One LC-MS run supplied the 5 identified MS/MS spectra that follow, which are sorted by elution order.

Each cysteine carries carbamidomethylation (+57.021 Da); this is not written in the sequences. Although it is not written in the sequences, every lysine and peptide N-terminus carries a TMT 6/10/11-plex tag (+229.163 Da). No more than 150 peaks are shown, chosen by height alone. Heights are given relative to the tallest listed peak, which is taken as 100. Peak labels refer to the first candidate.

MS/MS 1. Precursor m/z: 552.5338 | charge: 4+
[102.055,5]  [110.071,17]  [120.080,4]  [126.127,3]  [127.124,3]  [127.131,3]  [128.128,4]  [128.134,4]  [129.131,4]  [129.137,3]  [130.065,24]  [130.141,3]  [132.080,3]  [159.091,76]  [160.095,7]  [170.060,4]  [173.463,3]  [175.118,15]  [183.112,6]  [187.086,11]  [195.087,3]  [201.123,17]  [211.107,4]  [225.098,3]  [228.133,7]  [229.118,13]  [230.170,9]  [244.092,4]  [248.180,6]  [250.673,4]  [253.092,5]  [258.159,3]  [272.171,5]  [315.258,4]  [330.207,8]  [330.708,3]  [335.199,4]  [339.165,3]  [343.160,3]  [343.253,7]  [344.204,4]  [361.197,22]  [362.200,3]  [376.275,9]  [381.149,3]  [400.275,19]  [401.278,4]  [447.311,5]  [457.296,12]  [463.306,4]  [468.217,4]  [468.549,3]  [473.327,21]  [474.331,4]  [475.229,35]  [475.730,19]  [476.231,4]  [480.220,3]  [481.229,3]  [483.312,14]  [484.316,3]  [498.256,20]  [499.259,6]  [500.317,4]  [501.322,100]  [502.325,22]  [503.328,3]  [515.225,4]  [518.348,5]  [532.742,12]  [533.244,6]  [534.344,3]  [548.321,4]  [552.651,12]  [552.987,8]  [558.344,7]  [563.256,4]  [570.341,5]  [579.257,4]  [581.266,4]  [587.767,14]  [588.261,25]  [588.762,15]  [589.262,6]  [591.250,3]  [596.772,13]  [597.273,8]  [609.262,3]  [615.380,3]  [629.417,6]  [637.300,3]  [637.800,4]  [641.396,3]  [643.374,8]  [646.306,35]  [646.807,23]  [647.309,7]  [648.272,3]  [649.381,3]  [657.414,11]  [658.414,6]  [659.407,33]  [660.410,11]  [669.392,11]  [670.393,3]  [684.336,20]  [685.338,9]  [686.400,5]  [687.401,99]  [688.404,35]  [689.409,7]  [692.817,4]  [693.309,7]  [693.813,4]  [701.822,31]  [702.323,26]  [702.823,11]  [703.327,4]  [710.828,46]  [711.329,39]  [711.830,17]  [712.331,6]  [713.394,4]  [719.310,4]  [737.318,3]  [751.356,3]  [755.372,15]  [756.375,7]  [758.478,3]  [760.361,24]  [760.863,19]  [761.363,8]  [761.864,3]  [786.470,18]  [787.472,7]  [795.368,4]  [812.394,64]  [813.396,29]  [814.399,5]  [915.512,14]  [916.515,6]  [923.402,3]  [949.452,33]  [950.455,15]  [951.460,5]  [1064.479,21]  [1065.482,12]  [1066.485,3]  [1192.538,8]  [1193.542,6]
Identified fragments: 102.055 (immonium E), 110.071 (immonium H), 126.127 (reporter), 127.124 (reporter), 127.131 (reporter), 128.128 (reporter), 128.134 (reporter), 129.131 (reporter), 129.137 (reporter), 130.141 (reporter), 159.091 (immonium W), 160.095 (immonium W iso1), 175.118 (y1), 195.087 (internal-HG), 201.123 (internal-VE-28), 211.107 (internal-VE-18), 225.098 (internal-DH-28), 228.133 (internal-VQ), 229.118 (internal-VE), 230.170 (tag ion), 244.092 (internal-QD), 253.092 (internal-DH), 315.258 (a1), 343.160 (internal-VQD), 343.253 (b1), 361.197 (y2), 362.200 (y2 iso1), 381.149 (internal-QDH), 400.275 (b2), 401.278 (b2 iso1), 473.327 (a3), 474.331 (a3 iso1), 475.229 (y7^2), 475.730 (y7^2 iso1), 476.231 (y7^2 iso2), 480.220 (internal-VQDH), 481.229 (y3-17), 483.312 (b3-18), 484.316 (b3-18 iso1), 498.256 (y3), 499.259 (y3 iso1), 501.322 (b3), 502.325 (b3 iso1), 503.328 (b3 iso2), 532.742 (y8^2), 533.244 (y8^2 iso1), 587.767 (y9-18^2), 588.261 (y9-17^2), 588.762 (y9-17^2 iso1), 589.262 (y9-17^2 iso2), 596.772 (y9^2), 597.273 (y9^2 iso1), 637.300 (y10-18^2), 637.800 (y10-18^2 iso1), 646.306 (y10^2), 646.807 (y10^2 iso1), 647.309 (y10^2 iso2), 659.407 (a4), 660.410 (a4 iso1), 669.392 (b4-18), 670.393 (b4-18 iso1), 684.336 (y4), 685.338 (y4 iso1), 687.401 (b4), 688.404 (b4 iso1), 689.409 (b4 iso2), 701.822 (y11-18^2), 702.323 (y11-18^2 iso1), 702.823 (y11-18^2 iso2), 703.327 (y11-18^2 iso3), 710.828 (y11^2), 711.329 (y11^2 iso1), 711.830 (y11^2 iso2), 712.331 (y11^2 iso3), 751.356 (y12-18^2), 755.372 (y5), 756.375 (y5 iso1), 758.478 (a5), 760.361 (y12^2), 760.863 (y12^2 iso1), 761.363 (y12^2 iso2), 761.864 (y12^2 iso3), 786.470 (b5), 787.472 (b5 iso1), 795.368 (y6-17), 812.394 (y6), 813.396 (y6 iso1), 814.399 (y6 iso2), 915.512 (b6), 916.515 (b6 iso1), 949.452 (y7), 950.455 (y7 iso1), 951.460 (y7 iso2), 1064.479 (y8), 1065.482 (y8 iso1), 1066.485 (y8 iso2), 1192.538 (y9), 1193.542 (y9 iso1)
Peptide call: LGTWVEVQDHGAWHWR picked at isotope +1 - 99%
Chemical formula: C100[13C]4H145N28[15N]O25 | Share of listed intensity explained: 84% | Protein: PARP-type domain-containing protein (CTHT_0014560, G0S1R7)

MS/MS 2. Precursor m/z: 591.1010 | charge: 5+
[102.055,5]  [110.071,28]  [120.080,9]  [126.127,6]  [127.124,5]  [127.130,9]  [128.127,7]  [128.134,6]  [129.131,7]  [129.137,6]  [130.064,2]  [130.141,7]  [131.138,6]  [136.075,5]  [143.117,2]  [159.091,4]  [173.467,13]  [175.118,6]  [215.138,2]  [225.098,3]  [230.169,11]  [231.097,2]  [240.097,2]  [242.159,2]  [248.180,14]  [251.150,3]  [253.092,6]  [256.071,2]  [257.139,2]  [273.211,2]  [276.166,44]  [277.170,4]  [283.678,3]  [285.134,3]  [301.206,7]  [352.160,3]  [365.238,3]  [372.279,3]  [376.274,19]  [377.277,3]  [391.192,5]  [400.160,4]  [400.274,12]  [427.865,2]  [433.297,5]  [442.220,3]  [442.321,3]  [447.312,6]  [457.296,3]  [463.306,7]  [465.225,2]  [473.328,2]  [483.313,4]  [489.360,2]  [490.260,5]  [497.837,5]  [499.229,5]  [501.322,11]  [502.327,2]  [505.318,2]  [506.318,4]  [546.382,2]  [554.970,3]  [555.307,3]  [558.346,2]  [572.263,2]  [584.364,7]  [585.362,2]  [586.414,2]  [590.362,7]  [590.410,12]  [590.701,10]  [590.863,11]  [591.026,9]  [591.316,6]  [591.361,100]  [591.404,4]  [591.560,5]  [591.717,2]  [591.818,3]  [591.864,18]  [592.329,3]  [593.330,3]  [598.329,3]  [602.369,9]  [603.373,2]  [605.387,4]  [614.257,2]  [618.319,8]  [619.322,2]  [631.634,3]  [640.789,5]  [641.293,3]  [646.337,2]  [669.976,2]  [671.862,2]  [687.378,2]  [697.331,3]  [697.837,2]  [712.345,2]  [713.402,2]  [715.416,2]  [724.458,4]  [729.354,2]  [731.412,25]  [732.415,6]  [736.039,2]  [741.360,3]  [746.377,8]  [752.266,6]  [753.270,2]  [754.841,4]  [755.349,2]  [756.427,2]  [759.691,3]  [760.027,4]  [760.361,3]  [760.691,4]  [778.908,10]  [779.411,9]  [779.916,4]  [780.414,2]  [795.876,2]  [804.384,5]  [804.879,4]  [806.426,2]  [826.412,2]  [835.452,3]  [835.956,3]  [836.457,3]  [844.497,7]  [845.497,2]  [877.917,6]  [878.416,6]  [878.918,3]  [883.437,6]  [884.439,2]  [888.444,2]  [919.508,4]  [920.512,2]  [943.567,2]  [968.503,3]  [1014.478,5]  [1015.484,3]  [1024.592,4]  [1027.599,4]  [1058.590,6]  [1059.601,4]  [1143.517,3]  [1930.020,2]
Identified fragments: 102.055 (immonium E), 110.071 (immonium H), 120.080 (immonium F), 126.127 (reporter), 127.124 (reporter), 127.130 (reporter), 128.127 (reporter), 128.134 (reporter), 129.131 (reporter), 129.137 (reporter), 130.141 (reporter), 131.138 (reporter), 175.118 (y1), 225.098 (internal-DH-28), 230.169 (tag ion), 231.097 (internal-TE), 251.150 (internal-LH), 253.092 (internal-DH), 257.139 (internal-HF-28), 273.211 (a1), 276.166 (y2), 277.170 (y2 iso1), 285.134 (internal-HF), 301.206 (b1), 352.160 (internal-VDH), 372.279 (a2), 391.192 (y3), 400.160 (internal-DHF), 400.274 (b2), 442.220 (y7^2), 465.225 (y11^3), 473.328 (a3), 483.313 (b3-18), 490.260 (y4), 499.229 (y8-17^2), 501.322 (b3), 502.327 (b3 iso1), 572.263 (y9^2), 584.364 (b4-18), 585.362 (b4-18 iso1), 590.701 (precursor^5), 598.329 (b9^2), 602.369 (b4), 603.373 (b4 iso1), 618.319 (y5), 619.322 (y5 iso1), 640.789 (y10^2), 641.293 (y10^2 iso1), 671.862 (b10^2), 697.331 (y11^2), 697.837 (y11^2 iso1), 713.402 (b5-18), 729.354 (y6-17), 731.412 (b5), 732.415 (b5 iso1), 746.377 (y6), 754.841 (y12^2), 755.349 (y12^2 iso1), 778.908 (b12^2), 779.411 (b12^2 iso1), 779.916 (b12^2 iso2), 780.414 (b12^2 iso3), 795.876 (y13-17^2), 804.384 (y13^2), 804.879 (y13^2 iso1), 835.452 (b13^2), 835.956 (b13^2 iso1), 836.457 (b13^2 iso2), 844.497 (b6), 845.497 (b6 iso1), 877.917 (y14^2), 878.416 (y14^2 iso1), 878.918 (y14^2 iso2), 883.437 (y7), 884.439 (y7 iso1), 943.567 (b7), 968.503 (b15^2), 1014.478 (y8), 1015.484 (y8 iso1), 1058.590 (b8), 1059.601 (b8 iso1), 1143.517 (y9)
Peptide call: AVTTELVDHFVDLHEMHQQVDTR picked at isotope +2 - 99%
Chemical formula: C125[13C]4H202N35[15N]O41S | Share of listed intensity explained: 55% | Protein: RNA polymerase II assembly factor Rtp1 C-terminal domain-containing protein (CTHT_0002900, G0RZG7)

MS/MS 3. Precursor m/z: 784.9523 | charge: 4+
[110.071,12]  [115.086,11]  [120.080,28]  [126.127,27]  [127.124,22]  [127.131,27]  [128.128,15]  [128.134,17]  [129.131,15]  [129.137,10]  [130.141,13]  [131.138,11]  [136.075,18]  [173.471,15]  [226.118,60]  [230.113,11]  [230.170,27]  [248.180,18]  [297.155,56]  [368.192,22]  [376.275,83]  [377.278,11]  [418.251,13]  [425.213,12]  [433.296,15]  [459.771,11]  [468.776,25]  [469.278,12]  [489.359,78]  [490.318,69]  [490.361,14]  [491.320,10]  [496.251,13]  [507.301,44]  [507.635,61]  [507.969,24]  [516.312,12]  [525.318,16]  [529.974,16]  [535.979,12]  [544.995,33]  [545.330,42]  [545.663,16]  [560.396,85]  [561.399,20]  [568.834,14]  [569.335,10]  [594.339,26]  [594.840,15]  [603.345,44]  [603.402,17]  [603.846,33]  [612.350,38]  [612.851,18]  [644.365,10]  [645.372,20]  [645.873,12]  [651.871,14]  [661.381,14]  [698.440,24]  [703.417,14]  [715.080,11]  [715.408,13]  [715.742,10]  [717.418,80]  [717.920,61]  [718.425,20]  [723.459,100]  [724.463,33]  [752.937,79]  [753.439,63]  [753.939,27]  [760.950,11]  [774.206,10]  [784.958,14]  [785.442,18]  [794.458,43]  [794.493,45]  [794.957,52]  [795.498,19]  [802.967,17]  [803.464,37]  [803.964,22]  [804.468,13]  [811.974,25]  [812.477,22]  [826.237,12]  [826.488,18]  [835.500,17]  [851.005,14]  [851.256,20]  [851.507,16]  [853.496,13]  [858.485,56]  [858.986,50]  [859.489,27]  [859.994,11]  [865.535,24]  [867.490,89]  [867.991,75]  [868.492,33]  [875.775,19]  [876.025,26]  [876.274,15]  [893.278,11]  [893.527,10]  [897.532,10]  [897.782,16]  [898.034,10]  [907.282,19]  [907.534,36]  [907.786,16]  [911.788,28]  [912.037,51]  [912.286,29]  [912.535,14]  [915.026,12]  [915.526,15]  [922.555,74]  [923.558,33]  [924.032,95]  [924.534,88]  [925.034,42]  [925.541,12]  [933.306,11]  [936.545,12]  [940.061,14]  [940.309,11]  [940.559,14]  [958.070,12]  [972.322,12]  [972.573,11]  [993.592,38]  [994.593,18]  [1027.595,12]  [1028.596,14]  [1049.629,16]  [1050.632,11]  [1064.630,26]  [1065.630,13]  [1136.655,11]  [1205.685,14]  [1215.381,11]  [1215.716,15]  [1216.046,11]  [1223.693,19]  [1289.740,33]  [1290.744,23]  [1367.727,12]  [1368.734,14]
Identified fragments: 110.071 (immonium H), 126.127 (reporter), 127.124 (reporter), 127.131 (reporter), 128.128 (reporter), 128.134 (reporter), 129.131 (reporter), 129.137 (reporter), 130.141 (reporter), 131.138 (reporter), 136.075 (immonium Y), 226.118 (internal-PQ), 230.113 (internal-TQ), 230.170 (tag ion), 297.155 (internal-PQA), 368.192 (internal-PQAA), 376.275 (y1), 377.278 (y1 iso1), 418.251 (b5^2), 425.213 (internal-PQAAG), 459.771 (b6-18^2), 468.776 (b6^2), 469.278 (b6^2 iso1), 489.359 (y2), 490.361 (y2 iso1), 496.251 (internal-PQAAGA), 516.312 (b7-18^2), 525.318 (b7^2), 560.396 (y3), 561.399 (y3 iso1), 568.834 (b8^2), 569.335 (b8^2 iso1), 603.345 (b9-18^2), 603.846 (b9-18^2 iso1), 612.350 (b9^2), 612.851 (b9^2 iso1), 645.372 (y11^2), 645.873 (y11^2 iso1), 651.871 (b10-18^2), 698.440 (b4), 717.418 (b11^2), 717.920 (b11^2 iso1), 718.425 (b11^2 iso2), 723.459 (y4), 724.463 (y4 iso1), 752.937 (b12^2), 753.439 (b12^2 iso1), 753.939 (b12^2 iso2), 794.458 (b13-18^2), 794.493 (y5), 794.957 (b13-18^2 iso1), 795.498 (y5 iso1), 803.464 (b13^2), 803.964 (b13^2 iso1), 804.468 (b13^2 iso2), 835.500 (b5), 858.485 (b14-18^2), 858.986 (b14-18^2 iso1), 859.489 (b14-18^2 iso2), 859.994 (b14-18^2 iso3), 865.535 (y6), 867.490 (b14^2), 867.991 (b14^2 iso1), 868.492 (b14^2 iso2), 915.026 (b15-18^2), 915.526 (b15-17^2), 922.555 (y7), 923.558 (y7 iso1), 924.032 (b15^2), 924.534 (b15^2 iso1), 925.034 (b15^2 iso2), 925.541 (b15^2 iso3), 936.545 (b6), 993.592 (y8), 994.593 (y8 iso1), 1049.629 (b7), 1050.632 (b7 iso1), 1064.630 (y9), 1065.630 (y9 iso1), 1136.655 (b8), 1205.685 (b9-18), 1223.693 (b9), 1289.740 (y11), 1290.744 (y11 iso1)
Peptide call: QLNIHTISSPLATQLPQAAGAAYALK picked at isotope +1 - 98%
Chemical formula: C136[13C]8H237N35[15N]2O40 | Share of listed intensity explained: 68% | Protein: 2-oxoisovalerate dehydrogenase subunit alpha (CTHT_0043530, G0S8V2)

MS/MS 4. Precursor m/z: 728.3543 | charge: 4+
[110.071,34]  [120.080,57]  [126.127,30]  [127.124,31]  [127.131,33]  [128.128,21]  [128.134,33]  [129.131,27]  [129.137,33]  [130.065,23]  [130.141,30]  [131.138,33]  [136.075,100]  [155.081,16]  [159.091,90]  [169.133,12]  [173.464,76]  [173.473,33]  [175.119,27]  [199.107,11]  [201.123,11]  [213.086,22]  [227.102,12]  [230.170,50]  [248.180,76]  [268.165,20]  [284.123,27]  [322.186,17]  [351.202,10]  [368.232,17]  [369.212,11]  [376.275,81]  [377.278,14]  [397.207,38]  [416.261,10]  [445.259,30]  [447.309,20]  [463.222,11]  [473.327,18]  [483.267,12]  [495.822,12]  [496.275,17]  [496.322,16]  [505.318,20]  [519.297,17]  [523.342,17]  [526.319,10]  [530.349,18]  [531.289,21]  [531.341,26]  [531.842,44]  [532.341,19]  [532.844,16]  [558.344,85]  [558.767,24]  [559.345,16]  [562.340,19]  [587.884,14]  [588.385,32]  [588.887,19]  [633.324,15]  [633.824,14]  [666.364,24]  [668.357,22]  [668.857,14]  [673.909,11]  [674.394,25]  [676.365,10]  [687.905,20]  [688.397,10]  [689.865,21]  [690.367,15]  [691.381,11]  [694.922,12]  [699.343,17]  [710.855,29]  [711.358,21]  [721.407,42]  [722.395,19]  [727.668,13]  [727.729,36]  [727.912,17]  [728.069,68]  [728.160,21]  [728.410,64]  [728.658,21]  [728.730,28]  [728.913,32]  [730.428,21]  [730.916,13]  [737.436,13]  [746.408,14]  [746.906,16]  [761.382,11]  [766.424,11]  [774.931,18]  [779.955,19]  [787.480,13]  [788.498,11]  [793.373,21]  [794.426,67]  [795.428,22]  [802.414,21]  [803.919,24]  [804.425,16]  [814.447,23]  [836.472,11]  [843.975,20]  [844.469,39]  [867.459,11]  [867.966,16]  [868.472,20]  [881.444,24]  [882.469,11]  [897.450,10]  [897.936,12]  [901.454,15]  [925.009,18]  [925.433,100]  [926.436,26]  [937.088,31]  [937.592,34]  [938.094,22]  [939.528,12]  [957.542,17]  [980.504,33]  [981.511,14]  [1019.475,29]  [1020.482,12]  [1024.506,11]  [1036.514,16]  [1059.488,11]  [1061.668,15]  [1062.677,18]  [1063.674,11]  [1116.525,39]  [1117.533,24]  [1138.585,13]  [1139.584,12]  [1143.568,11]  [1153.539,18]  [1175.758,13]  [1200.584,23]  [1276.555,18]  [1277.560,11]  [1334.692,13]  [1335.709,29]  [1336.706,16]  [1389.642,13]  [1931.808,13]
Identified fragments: 110.071 (immonium H), 120.080 (immonium F), 126.127 (reporter), 127.124 (reporter), 127.131 (reporter), 128.128 (reporter), 128.134 (reporter), 129.131 (reporter), 129.137 (reporter), 130.141 (reporter), 131.138 (reporter), 136.075 (immonium Y), 175.119 (y1), 230.170 (tag ion), 322.186 (internal-LAH), 416.261 (y3), 445.259 (b3), 530.349 (a4), 531.289 (y4), 558.344 (b4), 558.767 (y9^2), 559.345 (b4 iso1), 721.407 (b5), 793.373 (y6), 1019.475 (y8), 1020.482 (y8 iso1), 1036.514 (b8), 1059.488 (y17^2), 1116.525 (y9), 1117.533 (y9 iso1), 1276.555 (y10), 1277.560 (y10 iso1), 1389.642 (y11)
Peptide call: AGSIYADEYLAHLCPPEFDDLQR picked at isotope +1 - 99%
Chemical formula: C127[13C]4H194N31[15N]O41S | Share of listed intensity explained: 28% | Protein: Nucleoporin NUP152 (NUP152, G0SDP9)

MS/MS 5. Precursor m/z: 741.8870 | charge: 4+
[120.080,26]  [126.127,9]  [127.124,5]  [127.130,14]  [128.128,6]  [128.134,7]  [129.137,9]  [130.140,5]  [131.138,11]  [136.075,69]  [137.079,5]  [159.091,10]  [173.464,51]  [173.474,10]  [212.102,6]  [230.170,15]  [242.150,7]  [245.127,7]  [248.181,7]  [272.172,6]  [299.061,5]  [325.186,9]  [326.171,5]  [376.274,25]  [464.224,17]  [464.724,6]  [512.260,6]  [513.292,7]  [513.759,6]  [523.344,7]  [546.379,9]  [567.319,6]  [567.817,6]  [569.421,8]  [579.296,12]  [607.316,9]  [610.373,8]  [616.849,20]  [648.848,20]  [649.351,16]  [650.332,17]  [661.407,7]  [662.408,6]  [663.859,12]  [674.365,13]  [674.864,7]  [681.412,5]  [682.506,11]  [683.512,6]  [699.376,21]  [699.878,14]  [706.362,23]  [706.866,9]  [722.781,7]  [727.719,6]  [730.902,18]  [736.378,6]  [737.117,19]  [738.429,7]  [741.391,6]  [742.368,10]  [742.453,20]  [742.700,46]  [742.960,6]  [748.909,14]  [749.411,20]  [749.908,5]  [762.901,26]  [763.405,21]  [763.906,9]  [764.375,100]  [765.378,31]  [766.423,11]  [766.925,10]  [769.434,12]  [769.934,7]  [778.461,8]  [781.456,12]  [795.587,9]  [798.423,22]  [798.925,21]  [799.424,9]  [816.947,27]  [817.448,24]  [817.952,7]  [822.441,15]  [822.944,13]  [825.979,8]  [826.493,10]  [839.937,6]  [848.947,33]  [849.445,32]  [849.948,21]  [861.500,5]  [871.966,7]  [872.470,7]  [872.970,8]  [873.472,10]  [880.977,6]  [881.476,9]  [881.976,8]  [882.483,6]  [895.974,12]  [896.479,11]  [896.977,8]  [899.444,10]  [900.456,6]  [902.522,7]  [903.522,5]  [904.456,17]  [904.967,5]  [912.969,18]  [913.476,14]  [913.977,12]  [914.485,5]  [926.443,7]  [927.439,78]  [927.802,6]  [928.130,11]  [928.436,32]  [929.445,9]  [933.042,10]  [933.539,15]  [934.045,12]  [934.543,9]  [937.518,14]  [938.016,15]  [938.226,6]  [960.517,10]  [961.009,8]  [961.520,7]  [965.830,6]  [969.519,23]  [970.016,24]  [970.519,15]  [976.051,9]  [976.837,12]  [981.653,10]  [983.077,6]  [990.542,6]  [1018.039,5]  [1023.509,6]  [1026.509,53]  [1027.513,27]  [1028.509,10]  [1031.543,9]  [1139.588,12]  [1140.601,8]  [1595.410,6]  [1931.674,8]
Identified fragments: 120.080 (immonium F), 126.127 (reporter), 127.124 (reporter), 127.130 (reporter), 128.128 (reporter), 128.134 (reporter), 129.137 (reporter), 130.140 (reporter), 131.138 (reporter), 136.075 (immonium Y), 137.079 (immonium Y iso1), 230.170 (tag ion), 242.150 (internal-IQ), 272.172 (y2), 567.319 (y8^2), 567.817 (y8^2 iso1), 579.296 (b3), 616.849 (y9-64^2), 648.848 (y9^2), 649.351 (y9^2 iso1), 650.332 (b4), 674.365 (y10-64^2), 674.864 (y10-64^2 iso1), 706.362 (y10^2), 706.866 (y10^2 iso1), 730.902 (y11-64^2), 736.378 (a5), 762.901 (y11^2), 763.405 (y11^2 iso1), 763.906 (y11^2 iso2), 764.375 (b5), 765.378 (b5 iso1), 766.423 (y12-64^2), 766.925 (y12-64^2 iso1), 798.423 (y12^2), 798.925 (y12^2 iso1), 799.424 (y12^2 iso2), 816.947 (y13-64^2), 817.448 (y13-64^2 iso1), 817.952 (y13-64^2 iso2), 839.937 (y13-18^2), 848.947 (y13^2), 849.445 (y13^2 iso1), 849.948 (y13^2 iso2), 873.472 (y5-17), 880.977 (y14-64^2), 881.476 (y14-64^2 iso1), 881.976 (y14-64^2 iso2), 882.483 (y14-64^2 iso3), 899.444 (a6), 900.456 (a6 iso1), 904.456 (y14-17^2), 912.969 (y14^2), 913.476 (y14^2 iso1), 913.977 (y14^2 iso2), 914.485 (y14^2 iso3), 927.439 (b6), 928.436 (b6 iso1), 929.445 (b6 iso2), 937.518 (y15-64^2), 938.016 (y15-64^2 iso1), 960.517 (y15-18^2), 969.519 (y15^2), 970.016 (y15^2 iso1), 970.519 (y15^2 iso2), 1026.509 (b7), 1027.513 (b7 iso1), 1028.509 (b7 iso2), 1139.588 (b8)
Peptide call: DSFANYVIQTALDYATANM(+15.99)KPR picked at isotope +1 - 99%
Chemical formula: C126[13C]8H209N31[15N]2O40S | Share of listed intensity explained: 60% | Protein: Pumilio domain-containing protein (CTHT_0002090, G0RZ87)

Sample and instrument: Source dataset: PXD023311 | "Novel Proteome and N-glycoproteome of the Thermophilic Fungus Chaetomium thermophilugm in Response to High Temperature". Biological source: Thermochaetoides thermophila. Peptides were produced with trypsin as the protease. Instrument: Q Exactive Plus; fragmentation: HCD.